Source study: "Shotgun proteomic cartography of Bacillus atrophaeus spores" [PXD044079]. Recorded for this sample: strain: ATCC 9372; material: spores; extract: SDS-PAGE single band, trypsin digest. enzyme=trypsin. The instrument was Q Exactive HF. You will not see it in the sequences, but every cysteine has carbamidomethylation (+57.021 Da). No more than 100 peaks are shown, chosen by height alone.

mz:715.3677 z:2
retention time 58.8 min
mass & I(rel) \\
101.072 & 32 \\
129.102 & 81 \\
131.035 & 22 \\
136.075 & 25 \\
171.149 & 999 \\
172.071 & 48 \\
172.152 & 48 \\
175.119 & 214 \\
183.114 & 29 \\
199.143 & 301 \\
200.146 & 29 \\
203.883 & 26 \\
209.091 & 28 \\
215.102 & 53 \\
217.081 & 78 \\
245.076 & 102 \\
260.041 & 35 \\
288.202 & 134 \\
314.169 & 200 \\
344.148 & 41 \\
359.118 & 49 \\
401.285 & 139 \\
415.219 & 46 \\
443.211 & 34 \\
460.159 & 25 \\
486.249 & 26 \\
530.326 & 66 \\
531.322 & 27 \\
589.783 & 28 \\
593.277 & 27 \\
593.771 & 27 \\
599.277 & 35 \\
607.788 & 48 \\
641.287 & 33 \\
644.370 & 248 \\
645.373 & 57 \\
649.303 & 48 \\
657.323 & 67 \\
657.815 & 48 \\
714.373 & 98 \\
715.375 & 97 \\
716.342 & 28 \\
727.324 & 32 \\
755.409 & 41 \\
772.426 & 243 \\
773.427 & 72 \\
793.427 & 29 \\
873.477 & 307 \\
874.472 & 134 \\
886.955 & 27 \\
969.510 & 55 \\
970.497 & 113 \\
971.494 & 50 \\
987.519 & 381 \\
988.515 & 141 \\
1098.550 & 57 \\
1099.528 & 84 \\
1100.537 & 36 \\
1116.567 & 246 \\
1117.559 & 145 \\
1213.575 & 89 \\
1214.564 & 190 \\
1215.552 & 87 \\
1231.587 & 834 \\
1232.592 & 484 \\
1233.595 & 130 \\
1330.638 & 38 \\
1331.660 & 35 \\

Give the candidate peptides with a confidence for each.
VVDENTQNELLR (99%)

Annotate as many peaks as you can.
171.149 a2, 1231.587 y10, 1232.592 y10 isotope, 987.519 y8, 873.477 y7, 199.143 b2, 644.370 y5, 1116.567 y9, 772.426 y6, 175.119 y1, 314.169 b3, 1214.564 y10-NH3, 988.515 y8 isotope, 401.285 y3, 288.202 y2, 874.472 y7 isotope, 1233.595 y10 2nd isotope, 970.497 y8-NH3, 245.076 int(DE), 1213.575 y10-H2O, 1099.528 y9-NH3, 217.081 int(DE-CO), 773.427 y6 isotope, 657.323 y11-NH3++, 530.326 y4, 1098.550 y9-H2O, 645.373 y5 isotope, 969.510 y8-H2O, 215.102 int(VD), 971.494 y8-NH3 isotope, 359.118 int(DEN), 172.152 a2 isotope, 607.788 y10-NH3++, 415.219 a4, 755.409 y6-NH3, 1330.638 y11, 1100.537 y9-NH3 isotope, 443.211 b4, 101.072 immonium Q, 200.146 b2 isotope